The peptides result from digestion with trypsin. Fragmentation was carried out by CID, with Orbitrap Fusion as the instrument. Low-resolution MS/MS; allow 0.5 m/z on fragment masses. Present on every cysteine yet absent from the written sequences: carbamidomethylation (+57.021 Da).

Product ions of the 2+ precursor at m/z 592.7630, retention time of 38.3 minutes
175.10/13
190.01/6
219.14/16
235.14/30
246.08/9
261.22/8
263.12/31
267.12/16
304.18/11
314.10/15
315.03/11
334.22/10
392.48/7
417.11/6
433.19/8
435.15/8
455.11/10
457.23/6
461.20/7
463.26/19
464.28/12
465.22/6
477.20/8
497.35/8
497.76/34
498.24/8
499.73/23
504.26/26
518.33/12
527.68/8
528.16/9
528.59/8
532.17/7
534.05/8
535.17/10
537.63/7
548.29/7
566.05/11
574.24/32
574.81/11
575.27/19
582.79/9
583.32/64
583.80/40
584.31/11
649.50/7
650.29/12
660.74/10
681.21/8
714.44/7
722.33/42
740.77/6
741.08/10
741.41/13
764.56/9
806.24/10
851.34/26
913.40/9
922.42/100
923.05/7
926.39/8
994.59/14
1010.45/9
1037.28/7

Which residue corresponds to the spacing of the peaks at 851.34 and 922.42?
Taking the difference yields 71.08, in agreement with alanine (A), residue mass 71.04.

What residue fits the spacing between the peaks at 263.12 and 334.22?
The gap equals 71.10 and corresponds to alanine (A), which has a residue mass of 71.04.

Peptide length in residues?
10 residues.

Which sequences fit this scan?
- VYAEMSAEER | 99%

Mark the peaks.
y_1 175.10
a_2 235.14
b_2 263.12
y_2 304.18
b_3 334.22
y_3 433.19
a_4 435.15
b_4 463.26
y_4 504.26
y_5-17 574.24
precursor-18^2 583.32
b_6 681.21
y_6 722.33
y_7 851.34
y_8 922.42
b_9 1010.45

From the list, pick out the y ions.
y1, y2, y3, y4, y6, y7 and y8.

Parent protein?
DNA-directed RNA polymerase RpoA/D/Rpb3-type domain-containing protein (AB1Y20_001047, A0AB34K6L3), residues 248 to 257.

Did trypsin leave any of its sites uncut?
No.